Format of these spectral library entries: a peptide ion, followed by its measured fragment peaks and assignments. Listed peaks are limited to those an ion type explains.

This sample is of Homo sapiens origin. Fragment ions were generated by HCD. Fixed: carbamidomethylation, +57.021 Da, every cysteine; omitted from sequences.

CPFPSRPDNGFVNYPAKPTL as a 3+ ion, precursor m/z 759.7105
[1258.521,5%] (b11-NH3)
[1128.479,5%] (b10)
[1002.556,5%] (y9)
[903.498,15%] (y8)
[789.451,11%] (y7)
[626.387,69%] (y6)
[608.374,6%] (y6-H2O)
[553.277,4%] (int(PSRPD))
[529.338,4%] (y5)
[495.292,6%] (int(PAKPT))
[460.256,10%] (int(YPAK))
[458.298,19%] (y4)
[405.159,96%] (b3)
[332.162,4%] (int(FPS))
[330.202,100%] (y3)
[312.193,5%] (y3-H2O)
[297.192,98%] (int(PAK))
[278.114,9%] (int(NY))
[258.091,25%] (b2)
[250.119,10%] (int(NY-CO))
[245.129,7%] (int(PF))
[240.079,6%] (b2-H2O)
[233.150,15%] (y2)
[230.096,14%] (a2)
[217.133,17%] (int(PF-CO))
[214.118,14%] (int(VN))
[200.139,10%] (int(AK))
[199.108,39%] (int(PT))
[181.098,7%] (int(PT-H2O))
[171.113,13%] (int(PT-CO))
[169.097,9%] (int(PA))
[141.102,5%] (int(PA-CO))
[136.076,36%] (immonium Y)
[133.043,23%] (a1)
[120.081,60%] (immonium F)
Probability: 99%

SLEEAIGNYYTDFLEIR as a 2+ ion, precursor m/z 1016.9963
[1503.756,8%] (y12)
[1219.602,8%] (y9)
[1056.536,13%] (y8)
[893.478,11%] (y7)
[792.425,8%] (y6)
[677.400,67%] (y5)
[643.332,19%] (b6)
[530.332,8%] (y4)
[441.197,13%] (b4-H2O)
[390.202,9%] (int(FLE))
[364.153,9%] (int(TDF))
[335.136,12%] (int(GNY))
[330.168,19%] (b3)
[330.130,28%] (int(EEA))
[312.157,18%] (b3-H2O)
[312.120,30%] (int(EEA-H2O))
[288.203,66%] (y2)
[271.177,15%] (y2-NH3)
[265.118,18%] (int(YT))
[263.103,12%] (int(DF))
[261.161,13%] (int(FL))
[259.092,41%] (int(EE))
[243.134,34%] (int(LE))
[241.082,31%] (int(EE-H2O))
[233.166,14%] (int(FL-CO))
[231.098,12%] (int(EE-CO))
[215.139,24%] (int(LE-CO))
[201.124,62%] (b2)
[201.087,17%] (int(EA))
[183.113,12%] (b2-H2O)
[183.076,8%] (int(EA-H2O))
[175.119,72%] (y1)
[173.129,100%] (a2)
[158.093,21%] (y1-NH3)
Probability: 99%